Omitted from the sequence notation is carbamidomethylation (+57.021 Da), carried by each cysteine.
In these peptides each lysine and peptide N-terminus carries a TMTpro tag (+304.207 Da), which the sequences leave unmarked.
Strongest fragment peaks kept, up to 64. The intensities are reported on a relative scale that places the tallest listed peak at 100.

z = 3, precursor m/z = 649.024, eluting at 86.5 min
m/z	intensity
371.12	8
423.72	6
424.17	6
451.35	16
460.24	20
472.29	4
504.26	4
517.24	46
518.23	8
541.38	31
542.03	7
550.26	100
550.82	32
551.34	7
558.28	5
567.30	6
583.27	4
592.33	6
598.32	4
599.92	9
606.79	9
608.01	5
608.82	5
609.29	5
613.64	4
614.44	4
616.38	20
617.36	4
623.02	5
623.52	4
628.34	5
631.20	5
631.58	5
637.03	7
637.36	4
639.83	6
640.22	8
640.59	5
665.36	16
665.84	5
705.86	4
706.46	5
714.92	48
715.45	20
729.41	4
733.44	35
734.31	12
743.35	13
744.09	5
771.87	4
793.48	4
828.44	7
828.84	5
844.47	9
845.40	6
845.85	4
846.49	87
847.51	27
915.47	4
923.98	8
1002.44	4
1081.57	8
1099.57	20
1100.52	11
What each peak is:
460.24: y4
517.24: y5 +G
616.38: y6 +V
729.41: y7 +L
844.47: y8 +D
1002.44: y10 +GT
1099.57: y11 +P
550.26: y11^2+
606.79: y12^2+ +L
733.44: b4
846.49: b5 +L
608.82: b9^2+
665.36: b10^2+ +L
714.92: b11^2+ +V
743.35: b12^2+ +G
1081.57: y11-18
541.38: y11-18^2+
599.92: b9-18^2+
518.23: y5 isotope
617.36: y6 isotope
734.31: b4 isotope
845.40: y8 isotope
847.51: b5 isotope
1100.52: y11 isotope
Top hit: ELGELPGTDLVGGLDR (prob. 99%)
Modified residues: only the fixed ones
Molecular formula: C78[13C]7H142N20[15N]2O29
Calculated monoisotopic mass: 1944.0489 Da
Intensity explained: 68%
Bonds covered: 8 of 15
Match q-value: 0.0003
Source protein: NADPH:quinone reductase (KY5_7001, A0A291QJW8)
Protein positions: 103-118
Observed mass: 1944.050 Da
Residues the ladder does not order: E1-E4, G7-T8, G13-R16

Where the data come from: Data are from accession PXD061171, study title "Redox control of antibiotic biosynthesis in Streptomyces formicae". Source species: Streptomyces formicae. Conditions of this sample: material: whole-cell biomass; medium: SFM agar; time: 5 days growth. Peptides were generated by digestion with trypsin. Recorded with CID fragmentation (instrument: Orbitrap Eclipse). MS2 resolution: low (0.5 m/z tolerance).